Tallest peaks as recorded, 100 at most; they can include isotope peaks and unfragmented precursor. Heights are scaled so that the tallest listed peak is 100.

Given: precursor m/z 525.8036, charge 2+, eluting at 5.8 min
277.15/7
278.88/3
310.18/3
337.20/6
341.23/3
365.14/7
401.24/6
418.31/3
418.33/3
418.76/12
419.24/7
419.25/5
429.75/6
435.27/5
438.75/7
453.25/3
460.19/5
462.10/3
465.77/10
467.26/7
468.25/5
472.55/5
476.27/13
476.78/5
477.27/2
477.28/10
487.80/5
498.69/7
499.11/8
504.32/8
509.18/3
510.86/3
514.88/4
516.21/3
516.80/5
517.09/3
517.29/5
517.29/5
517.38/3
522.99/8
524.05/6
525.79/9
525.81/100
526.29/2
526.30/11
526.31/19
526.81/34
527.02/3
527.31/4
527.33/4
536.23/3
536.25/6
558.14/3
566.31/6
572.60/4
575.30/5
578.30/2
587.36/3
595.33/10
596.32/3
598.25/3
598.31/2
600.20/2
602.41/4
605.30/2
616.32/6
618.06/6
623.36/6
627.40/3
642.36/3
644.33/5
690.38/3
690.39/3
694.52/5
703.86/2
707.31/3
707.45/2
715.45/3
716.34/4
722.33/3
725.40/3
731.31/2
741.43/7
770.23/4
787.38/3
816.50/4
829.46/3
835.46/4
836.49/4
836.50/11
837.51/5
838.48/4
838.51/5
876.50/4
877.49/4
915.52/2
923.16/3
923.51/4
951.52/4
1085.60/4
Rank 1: VDKIREYK
Probability: 0.95
Not ruled out: none
Formula: C47H79N13O14
Theoretical neutral mass: 1049.5869 Da
Error: +5.4 ppm
Bond coverage: 4 of 7
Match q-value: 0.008
Precursor neutral mass: 1049.593 Da
Residues whose order the peaks leave open: K3-I4, R5-E6, Y7-K8
Fragment annotation:
  310.18 y2
  595.33 y4
  836.50 y6
  418.76 y6^2
  951.52 y7
  476.27 y7^2
  741.43 b6
  578.30 y4-17
  690.39 y5-18
  467.26 y7-18^2
  516.80 precursor-18^2
  517.29 precursor-17^2
  419.25 y6^2 13C
  837.51 y6 13C
  838.51 y6 13C2

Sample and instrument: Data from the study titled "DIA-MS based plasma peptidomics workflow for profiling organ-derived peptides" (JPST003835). Sample origin: Mus musculus. Sample conditions: material: liver; extract: endogenous peptide extract. No enzymatic digestion preceded the measurement of these peptides. Spectra from timsTOF HT.